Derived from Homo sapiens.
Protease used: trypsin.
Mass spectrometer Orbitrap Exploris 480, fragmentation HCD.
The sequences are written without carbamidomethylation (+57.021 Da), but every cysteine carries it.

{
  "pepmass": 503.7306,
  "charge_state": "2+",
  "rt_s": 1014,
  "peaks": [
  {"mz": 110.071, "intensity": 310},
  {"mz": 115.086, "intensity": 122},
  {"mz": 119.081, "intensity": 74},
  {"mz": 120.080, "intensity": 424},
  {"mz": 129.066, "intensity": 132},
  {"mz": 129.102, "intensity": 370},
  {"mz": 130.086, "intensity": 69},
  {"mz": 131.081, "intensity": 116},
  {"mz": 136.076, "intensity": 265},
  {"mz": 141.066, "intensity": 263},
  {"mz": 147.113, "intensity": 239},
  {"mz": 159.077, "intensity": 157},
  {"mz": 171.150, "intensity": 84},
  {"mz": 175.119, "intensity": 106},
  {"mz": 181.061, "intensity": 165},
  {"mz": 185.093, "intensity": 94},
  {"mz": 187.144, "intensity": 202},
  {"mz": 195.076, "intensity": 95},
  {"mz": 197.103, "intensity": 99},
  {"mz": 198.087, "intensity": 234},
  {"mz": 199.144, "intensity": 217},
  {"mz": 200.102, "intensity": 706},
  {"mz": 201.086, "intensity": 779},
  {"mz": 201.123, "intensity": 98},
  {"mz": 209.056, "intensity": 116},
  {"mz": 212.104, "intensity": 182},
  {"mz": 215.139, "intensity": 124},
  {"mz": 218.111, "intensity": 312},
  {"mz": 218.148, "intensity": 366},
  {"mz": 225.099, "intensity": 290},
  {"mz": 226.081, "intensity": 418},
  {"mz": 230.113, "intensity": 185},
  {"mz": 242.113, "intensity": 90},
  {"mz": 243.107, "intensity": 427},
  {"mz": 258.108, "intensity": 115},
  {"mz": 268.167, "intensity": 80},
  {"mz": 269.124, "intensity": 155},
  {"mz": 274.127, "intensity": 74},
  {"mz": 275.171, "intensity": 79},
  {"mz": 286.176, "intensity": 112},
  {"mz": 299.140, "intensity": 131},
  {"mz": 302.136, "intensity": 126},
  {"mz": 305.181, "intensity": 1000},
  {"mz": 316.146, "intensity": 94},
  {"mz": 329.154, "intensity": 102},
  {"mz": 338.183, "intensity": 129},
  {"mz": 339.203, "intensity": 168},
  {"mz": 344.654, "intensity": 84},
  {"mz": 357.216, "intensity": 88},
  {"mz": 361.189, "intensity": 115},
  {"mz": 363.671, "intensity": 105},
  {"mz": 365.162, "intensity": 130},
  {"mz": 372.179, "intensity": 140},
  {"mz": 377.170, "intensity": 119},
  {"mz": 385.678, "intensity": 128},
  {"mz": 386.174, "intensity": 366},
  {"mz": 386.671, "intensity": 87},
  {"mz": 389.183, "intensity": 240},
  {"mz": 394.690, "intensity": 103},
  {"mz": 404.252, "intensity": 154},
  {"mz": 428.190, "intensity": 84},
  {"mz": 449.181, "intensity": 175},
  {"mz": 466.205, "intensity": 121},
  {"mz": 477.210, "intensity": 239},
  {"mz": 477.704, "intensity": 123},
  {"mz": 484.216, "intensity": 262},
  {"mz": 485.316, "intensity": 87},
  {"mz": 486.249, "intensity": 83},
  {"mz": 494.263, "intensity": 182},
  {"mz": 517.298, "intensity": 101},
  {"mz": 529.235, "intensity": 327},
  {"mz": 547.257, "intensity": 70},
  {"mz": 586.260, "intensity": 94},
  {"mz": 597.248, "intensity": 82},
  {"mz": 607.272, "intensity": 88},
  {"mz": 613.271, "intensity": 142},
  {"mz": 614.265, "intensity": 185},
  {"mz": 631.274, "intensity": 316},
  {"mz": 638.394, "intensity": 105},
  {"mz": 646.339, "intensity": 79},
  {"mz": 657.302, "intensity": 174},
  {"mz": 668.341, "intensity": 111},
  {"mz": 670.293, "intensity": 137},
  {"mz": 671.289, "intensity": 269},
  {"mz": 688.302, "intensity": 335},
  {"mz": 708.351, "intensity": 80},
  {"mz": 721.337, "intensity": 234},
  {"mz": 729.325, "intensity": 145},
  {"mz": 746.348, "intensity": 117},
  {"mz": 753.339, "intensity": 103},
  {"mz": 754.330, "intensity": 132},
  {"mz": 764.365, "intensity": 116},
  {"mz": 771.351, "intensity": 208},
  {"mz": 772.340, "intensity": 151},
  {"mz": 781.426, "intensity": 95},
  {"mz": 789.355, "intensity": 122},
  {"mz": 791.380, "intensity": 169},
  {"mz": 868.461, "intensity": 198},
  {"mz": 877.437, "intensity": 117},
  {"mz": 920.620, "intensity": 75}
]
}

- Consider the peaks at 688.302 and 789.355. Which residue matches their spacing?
  The gap amounts to 101.053; the matching residue is threonine (T) at residue mass 101.048.

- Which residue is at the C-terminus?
  That is alanine (A).

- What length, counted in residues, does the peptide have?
  It has 10 residues.

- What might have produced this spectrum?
  QNPSGFGTQA
ID confidence: 99%

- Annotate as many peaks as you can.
  120.080 [F immonium], 200.102 [y2-18], 201.086 [y2-17], 218.111 [y2], 225.099 [b2-18], 226.081 [b2-17], 242.113 [PSG internal], 243.107 [b2], 302.136 [y3-17], 389.183 [PSGF internal], 466.205 [b5-18], 484.216 [b5], 613.271 [b6-18], 614.265 [b6-17], 631.274 [b6], 670.293 [b7-18], 671.289 [b7-17], 688.302 [b7], 746.348 [y8-18], 764.365 [y8], 771.351 [b8-18], 772.340 [b8-17], 789.355 [b8]

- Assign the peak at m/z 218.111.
  That's y2 at m/z 218.111, in other words the last 2 residues (QA), charge 1+.

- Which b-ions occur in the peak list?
  b2, b5, b6, b7 and b8.